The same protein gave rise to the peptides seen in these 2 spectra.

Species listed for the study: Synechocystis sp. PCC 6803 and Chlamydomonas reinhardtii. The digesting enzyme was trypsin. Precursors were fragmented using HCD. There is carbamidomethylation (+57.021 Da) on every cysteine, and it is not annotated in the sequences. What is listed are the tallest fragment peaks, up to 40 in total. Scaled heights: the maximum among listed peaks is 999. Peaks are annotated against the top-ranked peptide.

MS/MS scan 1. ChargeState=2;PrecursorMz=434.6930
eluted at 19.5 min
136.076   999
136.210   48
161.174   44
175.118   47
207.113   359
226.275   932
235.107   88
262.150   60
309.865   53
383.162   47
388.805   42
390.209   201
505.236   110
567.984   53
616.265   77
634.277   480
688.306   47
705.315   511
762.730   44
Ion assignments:
y1	175.118
y2	262.150
y3	390.209
y4	505.236
y5	634.277
y6	705.315
b2	235.107
y5-H2O	616.265
a2	207.113
immonium Y	136.076
Putative peptide: YAEDQSR, 99%

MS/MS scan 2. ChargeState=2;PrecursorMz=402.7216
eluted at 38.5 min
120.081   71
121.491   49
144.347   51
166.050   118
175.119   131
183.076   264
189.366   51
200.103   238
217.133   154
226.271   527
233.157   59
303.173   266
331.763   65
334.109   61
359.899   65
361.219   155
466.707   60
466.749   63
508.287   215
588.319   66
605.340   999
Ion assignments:
y1	175.119
y3	361.219
y4	508.287
y5	605.340
y5++	303.173
b2	200.103
y5-NH3	588.319
b2-NH3	183.076
immonium F	120.081
Putative peptide: AQPFSVR, 95%

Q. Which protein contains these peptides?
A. Uncharacterized protein (CHLRE_16g677000v5, A0A2K3CVB0, Chlamydomonas reinhardtii).

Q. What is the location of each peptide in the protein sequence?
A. AQPFSVR (407-413), YAEDQSR (633-639).

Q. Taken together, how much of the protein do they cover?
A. 2% of the protein: 14 of 774 residues.